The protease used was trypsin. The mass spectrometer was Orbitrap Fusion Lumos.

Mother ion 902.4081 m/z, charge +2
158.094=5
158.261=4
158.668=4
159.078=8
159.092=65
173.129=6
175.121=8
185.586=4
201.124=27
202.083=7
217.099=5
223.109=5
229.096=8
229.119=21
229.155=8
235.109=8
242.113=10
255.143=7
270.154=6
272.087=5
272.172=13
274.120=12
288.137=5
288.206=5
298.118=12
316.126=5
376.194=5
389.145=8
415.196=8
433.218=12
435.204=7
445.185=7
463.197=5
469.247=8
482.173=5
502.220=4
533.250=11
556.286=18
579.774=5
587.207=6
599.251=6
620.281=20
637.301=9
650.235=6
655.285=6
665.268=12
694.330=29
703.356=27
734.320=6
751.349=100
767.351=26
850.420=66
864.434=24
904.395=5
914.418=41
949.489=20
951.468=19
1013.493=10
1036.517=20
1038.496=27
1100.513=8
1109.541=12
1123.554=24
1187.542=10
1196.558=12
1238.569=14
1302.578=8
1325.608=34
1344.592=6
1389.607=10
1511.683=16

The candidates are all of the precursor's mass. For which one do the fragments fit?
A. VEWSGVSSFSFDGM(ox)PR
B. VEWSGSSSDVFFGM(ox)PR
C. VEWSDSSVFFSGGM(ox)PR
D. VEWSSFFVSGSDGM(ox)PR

Candidate C, VEWSDSSVFFSGGM(ox)PR.

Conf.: 99%
Interpreted peaks:
175.121	y1
272.172	y2
533.250	y5
620.281	y6
767.351	y7
914.418	y8
1013.493	y9
1100.513	y10
1187.542	y11
1302.578	y12
1389.607	y13
229.119	b2
415.196	b3
158.094	y1-NH3
255.143	y2-NH3
556.286	y6-CH4SO
703.356	y7-CH4SO
850.420	y8-CH4SO
949.489	y9-CH4SO
1036.517	y10-CH4SO
1123.554	y11-CH4SO
1325.608	y13-CH4SO
1511.683	y14-CH4SO
599.251	b5-H2O
201.124	a2
202.083	internal-SGG
389.145	internal-WSD
159.092	imm. W